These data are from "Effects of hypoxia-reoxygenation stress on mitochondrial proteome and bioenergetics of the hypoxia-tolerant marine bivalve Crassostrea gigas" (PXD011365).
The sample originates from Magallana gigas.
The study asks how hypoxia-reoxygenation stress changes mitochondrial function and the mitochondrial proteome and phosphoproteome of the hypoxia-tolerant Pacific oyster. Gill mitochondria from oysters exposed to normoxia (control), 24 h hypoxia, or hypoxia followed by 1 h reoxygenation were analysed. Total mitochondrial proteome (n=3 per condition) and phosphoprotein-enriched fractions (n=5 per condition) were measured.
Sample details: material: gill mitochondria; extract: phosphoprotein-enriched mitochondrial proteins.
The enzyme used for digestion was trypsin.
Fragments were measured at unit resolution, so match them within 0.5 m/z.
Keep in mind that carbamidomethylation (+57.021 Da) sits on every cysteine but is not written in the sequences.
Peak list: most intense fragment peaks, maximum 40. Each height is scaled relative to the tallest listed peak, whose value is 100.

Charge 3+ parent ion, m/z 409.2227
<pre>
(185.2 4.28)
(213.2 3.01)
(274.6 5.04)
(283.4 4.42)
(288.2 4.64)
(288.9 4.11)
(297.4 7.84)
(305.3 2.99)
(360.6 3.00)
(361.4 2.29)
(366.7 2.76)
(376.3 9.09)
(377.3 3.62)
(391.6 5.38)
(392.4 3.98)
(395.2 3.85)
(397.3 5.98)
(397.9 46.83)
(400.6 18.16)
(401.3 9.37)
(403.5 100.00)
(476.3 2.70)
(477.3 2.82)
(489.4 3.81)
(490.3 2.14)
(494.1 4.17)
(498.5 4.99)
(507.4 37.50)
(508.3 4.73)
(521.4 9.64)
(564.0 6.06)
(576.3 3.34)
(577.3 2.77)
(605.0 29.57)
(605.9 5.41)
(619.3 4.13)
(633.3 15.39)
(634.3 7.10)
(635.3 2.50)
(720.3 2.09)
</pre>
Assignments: 305.3 [y3+], 376.3 [y4+], 395.2 [b3+], 403.5 [p-H2O+++], 489.4 [y5+], 494.1 [b4+], 633.3 [y7+], 634.3 [y7+ isotope]
Possible identities:
* QEHVVGSLATGK (secure, 99%)
PTMs: none
Elemental formula: C52H88N16O18
Monoisotopic mass: 1224.6463 Da
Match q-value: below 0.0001
Measured neutral mass: 1224.646 Da